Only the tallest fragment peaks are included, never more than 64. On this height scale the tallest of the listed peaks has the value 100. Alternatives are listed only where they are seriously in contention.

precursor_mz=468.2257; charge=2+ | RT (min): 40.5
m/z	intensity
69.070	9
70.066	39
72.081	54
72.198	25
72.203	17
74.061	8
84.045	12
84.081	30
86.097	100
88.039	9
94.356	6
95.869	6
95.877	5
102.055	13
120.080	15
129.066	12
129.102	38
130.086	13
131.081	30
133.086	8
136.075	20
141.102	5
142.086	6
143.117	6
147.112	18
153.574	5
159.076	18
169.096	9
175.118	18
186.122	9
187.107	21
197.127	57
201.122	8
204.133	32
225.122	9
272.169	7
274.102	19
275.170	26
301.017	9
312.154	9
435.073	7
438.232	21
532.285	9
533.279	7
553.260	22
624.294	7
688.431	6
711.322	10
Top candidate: [Gln->pyro-Glu]-QISADYAGK
Estimated probability: 99%
Modified residues: cyclisation to pyroglutamate on the N-terminus | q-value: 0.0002 | Protein: Hypoxanthine phosphoribosyltransferase (hpt, A0A0K2GBF0) | Position in protein: 25-33 | Taxon: Nitrospira moscoviensis | Precursor neutral mass: 934.437 Da | Residues the ladder does not order: Q1-I2
Assignments:
- a1, 84.045
- K-NH3 immonium, 84.081
- L/I immonium, 86.097
- D immonium, 88.039
- int(AG), 129.066
- y1-H2O, 129.102
- y1-NH3, 130.086
- int(SA-CO), 131.081
- Y immonium, 136.075
- y1, 147.112
- int(SA), 159.076
- y2-H2O, 186.122
- y2-NH3, 187.107
- a2, 197.127
- int(IS), 201.122
- y2, 204.133
- b2, 225.122
- int(SAD), 274.102
- y3, 275.170
- b3, 312.154
- y4, 438.232
- y5, 553.260
- y6, 624.294
- y7, 711.322

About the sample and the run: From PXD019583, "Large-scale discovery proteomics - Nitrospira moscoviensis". Biological source: Nitrospira moscoviensis. Recorded for this sample: run type: fraction series; strain: M-1; genome: NZ_CP011801.1; material: cells; medium: NOB mineral salts medium with nitrite; setting: membrane bioreactor, steady state; extract: soluble protein fraction, high pH reversed-phase fractionated; fraction: high pH fraction 2. enzyme=trypsin. Data acquired on Q Exactive.